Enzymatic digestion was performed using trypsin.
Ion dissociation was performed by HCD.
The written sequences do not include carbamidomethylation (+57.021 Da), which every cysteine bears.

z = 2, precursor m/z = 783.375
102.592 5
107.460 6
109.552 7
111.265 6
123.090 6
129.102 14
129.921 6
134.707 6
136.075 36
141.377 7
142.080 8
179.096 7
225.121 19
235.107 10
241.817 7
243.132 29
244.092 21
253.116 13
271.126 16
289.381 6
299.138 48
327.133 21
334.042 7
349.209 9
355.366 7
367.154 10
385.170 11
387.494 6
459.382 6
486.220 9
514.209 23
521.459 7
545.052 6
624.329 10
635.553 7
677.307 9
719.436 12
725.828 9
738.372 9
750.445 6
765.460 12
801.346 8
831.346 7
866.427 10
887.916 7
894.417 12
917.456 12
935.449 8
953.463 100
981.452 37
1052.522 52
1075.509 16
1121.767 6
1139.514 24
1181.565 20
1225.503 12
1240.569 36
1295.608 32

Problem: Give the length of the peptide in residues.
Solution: Number of residues: 13.

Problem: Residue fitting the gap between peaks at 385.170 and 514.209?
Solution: Measured gap 129.039 versus residue mass 129.043: a match to glutamate (E).

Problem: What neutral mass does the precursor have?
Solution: 1564.735 Da [(m/z − 1.00728) × 2].

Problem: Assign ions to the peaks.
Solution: y3 349.209, y5 624.329, y6 738.372, y7 866.427, y8 953.463, y9 1052.522, y10 1181.565, y11 1295.608, b2 271.126, b3 385.170, b4 514.209, y1-H2O 129.102, y8-H2O 935.449, b2-H2O 253.116, b3-H2O 367.154, a2 243.132, internal NE 244.092

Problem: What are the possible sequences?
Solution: [Acetyl]-EVNEVSQNFQTTK
ID confidence: very high